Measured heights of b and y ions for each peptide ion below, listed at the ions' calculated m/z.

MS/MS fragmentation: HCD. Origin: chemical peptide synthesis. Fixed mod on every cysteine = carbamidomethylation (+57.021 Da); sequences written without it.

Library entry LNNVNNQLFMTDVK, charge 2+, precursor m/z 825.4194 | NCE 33
BEGIN PEAKS
147.113:478 y1
228.134:999 b2
246.181:487 y2
342.177:732 b3
361.208:197 y3
441.246:152 b4
462.256:407 y4
555.289:26 b5
593.296:502 y5
669.331:30 b6
740.365:626 y6
797.390:36 b7
853.449:347 y7
981.507:157 y8
1095.550:231 y9
1209.593:660 y10
1308.662:151 y11
1422.705:90 y12
END PEAKS

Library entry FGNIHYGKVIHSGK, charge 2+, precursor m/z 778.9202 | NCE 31
BEGIN PEAKS
147.113:105 y1
204.134:120 y2
205.097:84 b2
291.166:870 y3
319.140:933 b3
428.225:755 y4
432.224:125 b4
563.312:515 y10^2+
569.283:639 b5
619.854:283 y11^2+
633.841:247 b11^2+
640.378:176 y6
676.875:149 y12^2+
677.357:384 b12^2+
705.386:250 y13^2+
705.867:357 b13^2+
732.346:495 b6
768.473:77 y7
789.368:74 b7
825.494:769 y8
917.463:138 b8
988.557:999 y9
1016.531:192 b9
1125.616:788 y10
1129.615:321 b10
1238.700:158 y11
1266.674:319 b11
END PEAKS

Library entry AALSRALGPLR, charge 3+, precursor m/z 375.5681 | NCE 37
BEGIN PEAKS
143.081:355 b2
175.119:999 y1
193.132:52 y3^2+
221.642:6 y4^2+
250.153:12 b5^2+
256.166:13 b3
278.184:6 y5^2+
288.203:92 y2
385.256:160 y3
391.753:77 y7^2+
435.269:693 y8^2+
442.277:588 y4
491.811:958 y9^2+
499.299:100 b5
527.330:471 y10^2+
555.361:311 y5
626.398:577 y6
782.500:18 y7
869.532:5 y8
END PEAKS

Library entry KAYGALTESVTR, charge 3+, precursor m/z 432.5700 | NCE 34
BEGIN PEAKS
175.119:362 y1
188.121:22 y3^2+
200.139:34 b2
231.637:15 y4^2+
276.167:389 y2
346.682:12 y6^2+
353.200:30 b7^2+
363.203:33 b3
375.235:246 y3
420.224:64 b4
461.237:4 b9^2+
462.267:999 y4
491.261:535 b5
561.295:7 b11^2+
591.310:464 y5
604.345:235 b6
692.357:233 y6
705.393:42 b7
805.441:6 y7
834.436:14 b8
END PEAKS

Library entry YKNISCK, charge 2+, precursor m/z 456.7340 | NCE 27
BEGIN PEAKS
147.113:214 y1
292.166:225 b2
307.143:80 y2
375.202:258 y6^2+
394.175:270 y3
406.208:102 b3
507.260:153 y4
519.293:41 b4
606.325:44 b5
621.302:999 y5
749.397:129 y6
END PEAKS